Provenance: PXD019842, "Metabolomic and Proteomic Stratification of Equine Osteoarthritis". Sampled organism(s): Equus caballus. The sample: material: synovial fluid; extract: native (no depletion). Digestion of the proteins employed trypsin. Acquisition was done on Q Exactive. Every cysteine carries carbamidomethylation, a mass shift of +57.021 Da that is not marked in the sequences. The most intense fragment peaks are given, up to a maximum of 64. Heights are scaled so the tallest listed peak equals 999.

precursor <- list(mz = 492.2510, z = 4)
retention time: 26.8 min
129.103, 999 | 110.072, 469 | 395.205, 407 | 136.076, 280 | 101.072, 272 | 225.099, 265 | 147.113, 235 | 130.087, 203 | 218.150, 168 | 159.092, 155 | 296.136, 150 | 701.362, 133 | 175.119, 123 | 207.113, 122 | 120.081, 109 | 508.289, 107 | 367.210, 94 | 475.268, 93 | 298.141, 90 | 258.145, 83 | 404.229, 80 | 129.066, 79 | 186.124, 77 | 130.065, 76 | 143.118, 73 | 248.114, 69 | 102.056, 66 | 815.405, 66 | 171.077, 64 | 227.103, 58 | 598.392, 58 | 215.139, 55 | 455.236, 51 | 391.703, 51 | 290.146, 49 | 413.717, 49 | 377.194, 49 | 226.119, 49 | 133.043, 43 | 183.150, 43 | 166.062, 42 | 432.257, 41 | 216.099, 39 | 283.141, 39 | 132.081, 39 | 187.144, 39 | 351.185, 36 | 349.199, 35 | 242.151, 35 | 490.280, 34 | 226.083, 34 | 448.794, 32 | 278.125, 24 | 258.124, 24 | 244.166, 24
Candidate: HSAVLQNTDGKNPEAWAK, probability 0.99
Mods: none
Molecular formula: C85H132N26O28
Precursor mass error: +2.3 ppm
Matched intensity: 72%
Bond coverage: 10 of 17
Protein: Transferrin (TF, F6PKE1)
Position in protein: 513-530
Annotated peaks:
ion	m/z
Imm-Q	101.072
Imm-E	102.056
Imm-H	110.072
y1-H2O	129.103
y1-NH3	130.087
y1	147.113
Imm-W	159.092
internal GK	186.124
internal NT	216.099
y2	218.150
b2	225.099
internal PE	227.103
internal LQ	242.151
internal AW	258.124
internal SAV	258.145
b3-H2O	278.125
b3	296.136
internal PEA	298.141
y6^2+	351.185
a4	367.210
b4-H2O	377.194
b4	395.205
y3	404.229
y4	475.268
b5-H2O	490.280
b5	508.289
y6	701.362
y7	815.405